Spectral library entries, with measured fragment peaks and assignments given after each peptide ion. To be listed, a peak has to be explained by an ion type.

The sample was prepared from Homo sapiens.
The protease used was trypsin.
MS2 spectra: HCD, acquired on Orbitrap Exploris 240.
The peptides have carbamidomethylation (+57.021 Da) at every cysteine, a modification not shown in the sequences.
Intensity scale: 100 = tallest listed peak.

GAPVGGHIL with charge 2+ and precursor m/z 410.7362
86.096 100 immonium L/I
101.071 22 a2
110.071 7 immonium H
129.066 10 b2
226.119 5 b3
245.186 6 y2
252.109 23 int. GGH
346.708 33 y7^2
351.175 8 int. VGGH
365.193 14 int. GGHI
448.231 44 int. PVGGH
496.289 24 y5
561.314 5 int. PVGGHI
595.355 16 y6
692.410 5 y7
Est. probability: 95%

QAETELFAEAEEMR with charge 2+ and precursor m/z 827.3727
172.108 21 a2
175.119 27 y1
182.092 22 b2-H2O
183.076 14 b2-NH3
200.102 23 b2
201.087 16 int. AE
306.160 20 y2
311.134 15 b3-H2O
329.144 19 b3
413.164 15 b4-NH3
541.224 14 b5-H2O
542.209 13 b5-NH3
635.280 28 y5
764.326 36 y6
818.370 33 parent-H2O^2
835.361 72 y7
982.430 100 y8
1095.515 58 y9
1224.557 27 y10
1325.598 32 y11
1454.645 32 y12
Est. probability: 99%